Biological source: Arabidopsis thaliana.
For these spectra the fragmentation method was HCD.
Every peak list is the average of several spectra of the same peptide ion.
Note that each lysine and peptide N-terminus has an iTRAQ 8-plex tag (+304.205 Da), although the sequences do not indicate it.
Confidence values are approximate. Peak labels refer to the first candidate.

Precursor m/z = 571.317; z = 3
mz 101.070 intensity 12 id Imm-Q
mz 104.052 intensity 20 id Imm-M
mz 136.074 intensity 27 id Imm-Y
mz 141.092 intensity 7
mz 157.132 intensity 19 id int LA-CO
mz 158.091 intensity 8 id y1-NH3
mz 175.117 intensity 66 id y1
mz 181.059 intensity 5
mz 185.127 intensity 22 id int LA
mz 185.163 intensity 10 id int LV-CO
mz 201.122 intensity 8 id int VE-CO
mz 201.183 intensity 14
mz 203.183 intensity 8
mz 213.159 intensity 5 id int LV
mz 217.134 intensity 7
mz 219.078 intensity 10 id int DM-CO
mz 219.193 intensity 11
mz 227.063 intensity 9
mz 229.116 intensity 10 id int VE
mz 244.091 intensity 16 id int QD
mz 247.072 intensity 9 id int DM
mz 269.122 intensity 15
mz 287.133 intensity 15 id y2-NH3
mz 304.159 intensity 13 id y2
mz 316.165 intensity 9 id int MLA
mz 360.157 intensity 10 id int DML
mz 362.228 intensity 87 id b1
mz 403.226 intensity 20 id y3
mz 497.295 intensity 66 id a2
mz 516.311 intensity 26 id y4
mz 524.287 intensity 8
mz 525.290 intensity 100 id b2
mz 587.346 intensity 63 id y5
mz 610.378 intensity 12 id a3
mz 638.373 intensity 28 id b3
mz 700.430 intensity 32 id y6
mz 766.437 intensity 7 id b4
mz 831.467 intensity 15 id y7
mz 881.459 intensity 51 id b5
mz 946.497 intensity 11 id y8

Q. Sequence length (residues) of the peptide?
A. Number of residues: 12.

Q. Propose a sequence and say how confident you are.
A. GYLQDMLALVER [very strong]

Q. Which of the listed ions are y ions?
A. y1, y2, y3, y4, y5, y6, y7 and y8.

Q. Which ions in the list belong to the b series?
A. b1, b2, b3, b4 and b5.

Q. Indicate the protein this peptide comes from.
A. Cytochrome b-c1 complex subunit 7-1, mitochondrial (QCR7-1, Q9SUU5), residues 92 to 103.